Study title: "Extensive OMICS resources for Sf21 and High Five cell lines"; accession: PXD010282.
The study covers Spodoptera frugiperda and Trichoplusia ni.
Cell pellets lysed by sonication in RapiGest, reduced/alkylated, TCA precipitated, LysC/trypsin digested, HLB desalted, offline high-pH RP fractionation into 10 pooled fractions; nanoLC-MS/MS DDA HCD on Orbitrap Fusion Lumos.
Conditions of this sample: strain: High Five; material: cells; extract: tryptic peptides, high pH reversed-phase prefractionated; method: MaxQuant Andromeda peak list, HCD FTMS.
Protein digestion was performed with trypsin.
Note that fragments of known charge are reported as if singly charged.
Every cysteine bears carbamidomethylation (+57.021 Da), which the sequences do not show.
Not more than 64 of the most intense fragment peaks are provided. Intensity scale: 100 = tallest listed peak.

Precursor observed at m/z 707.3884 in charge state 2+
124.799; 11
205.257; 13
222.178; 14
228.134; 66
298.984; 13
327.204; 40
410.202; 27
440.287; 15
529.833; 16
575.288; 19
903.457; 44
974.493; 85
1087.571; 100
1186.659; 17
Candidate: VLNIATSNPIDTR
Posterior probability: 0.90
Modifications: none | Precursor mass error: -0.1 ppm | Intensity explained: 73% | Bond coverage: 3 of 12 | Species: Spodoptera frugiperda | Residues whose order the peaks leave open: V1-N3, T6-R13
Ions assigned: 1087.571 y10 | 974.493 y9 | 228.134 internal LN | 903.457 y8 | 327.204 b3 | 440.287 b4